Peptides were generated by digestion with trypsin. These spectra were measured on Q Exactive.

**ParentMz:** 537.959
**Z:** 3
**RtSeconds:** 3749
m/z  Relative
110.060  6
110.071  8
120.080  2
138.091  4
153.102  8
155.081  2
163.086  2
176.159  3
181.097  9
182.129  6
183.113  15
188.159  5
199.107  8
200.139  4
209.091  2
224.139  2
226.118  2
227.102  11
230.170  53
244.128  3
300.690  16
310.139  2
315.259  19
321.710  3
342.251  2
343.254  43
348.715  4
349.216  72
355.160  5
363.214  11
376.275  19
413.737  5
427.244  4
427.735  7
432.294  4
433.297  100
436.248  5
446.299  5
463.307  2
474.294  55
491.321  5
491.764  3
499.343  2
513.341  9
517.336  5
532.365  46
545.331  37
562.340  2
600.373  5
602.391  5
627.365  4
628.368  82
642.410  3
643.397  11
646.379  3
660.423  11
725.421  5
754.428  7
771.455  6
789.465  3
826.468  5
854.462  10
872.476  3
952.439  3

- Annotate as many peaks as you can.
  y1 +K[+229.1629] (376.275); y2 +G (433.297); y3 +V (532.365); y4 +Q (660.423); y5 +E (789.465); b1 +[+229.1629]-I (343.254); b2 +M (474.294); b3 +A (545.331); b6 +T[+79.9663]PE (952.439); y4-H2O (642.410); y4-NH3 (643.397); y5-H2O (771.455); b4-H3PO4 (628.368); b5-H3PO4 (725.421); b6-H3PO4 (854.462); a1 (315.259); a2 (446.299); a3 (517.336); internal-PE-CO (199.107); internal-PE-H2O (209.091); internal-PE (227.102); internal-PEQ (355.160); tag ion (230.170)

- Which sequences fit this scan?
  [+229.1629]-IMAT[+79.9663]PEQVGK[+229.1629]
Confidence in the match: 99%

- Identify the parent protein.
  X-ray repair cross-complementing protein 6 (XRCC6, P12956), residues 452 to 461.